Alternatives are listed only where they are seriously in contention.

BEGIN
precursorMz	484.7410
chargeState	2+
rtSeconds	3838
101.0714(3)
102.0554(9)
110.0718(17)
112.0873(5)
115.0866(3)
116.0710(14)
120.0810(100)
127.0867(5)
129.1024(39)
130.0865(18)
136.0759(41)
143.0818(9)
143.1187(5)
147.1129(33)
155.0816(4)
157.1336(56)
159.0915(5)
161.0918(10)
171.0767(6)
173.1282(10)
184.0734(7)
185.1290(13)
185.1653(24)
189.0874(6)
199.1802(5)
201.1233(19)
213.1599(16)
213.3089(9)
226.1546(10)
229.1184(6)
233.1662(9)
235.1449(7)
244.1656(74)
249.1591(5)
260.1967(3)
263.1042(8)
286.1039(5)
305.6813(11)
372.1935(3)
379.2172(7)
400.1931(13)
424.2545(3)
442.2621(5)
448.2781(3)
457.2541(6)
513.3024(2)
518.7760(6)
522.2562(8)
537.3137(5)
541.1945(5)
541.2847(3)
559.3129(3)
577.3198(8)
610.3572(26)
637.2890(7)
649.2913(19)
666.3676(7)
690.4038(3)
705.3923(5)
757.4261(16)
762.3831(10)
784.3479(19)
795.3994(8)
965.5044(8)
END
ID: ALFDYDPK
Match confidence: 98%
Lower-ranked matches: none found
Mods: none; Formula: C46H65N9O14; Calculated monoisotopic mass: 967.4651 Da; Mass error: +2.4 ppm; Cleavages seen: 5 of 7; Taxon: Mus musculus; Order not fixed by the main ion series: A1-L2, Y5-D6
Explained peaks:
ion	m/z
immonium F	120.0810
y1-H2O	129.1024
y1-NH3	130.0865
immonium Y	136.0759
y1	147.1129
a2	157.1336
b2	185.1290
y2-H2O	226.1546
y2	244.1656
int FD	263.1042
y4	522.2562
int FDYD	541.1945
y5	637.2890
y6	784.3479

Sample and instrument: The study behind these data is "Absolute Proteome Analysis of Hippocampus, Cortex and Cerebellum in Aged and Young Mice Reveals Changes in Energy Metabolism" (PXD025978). Sample source (organism): Mus musculus. Recorded for this sample: strain: C57BL/10J; extract: SDS lysate, MED FASP LysC and trypsin digest. Cleaved with trypsin. MS2 spectra: HCD, acquired on Q Exactive HF.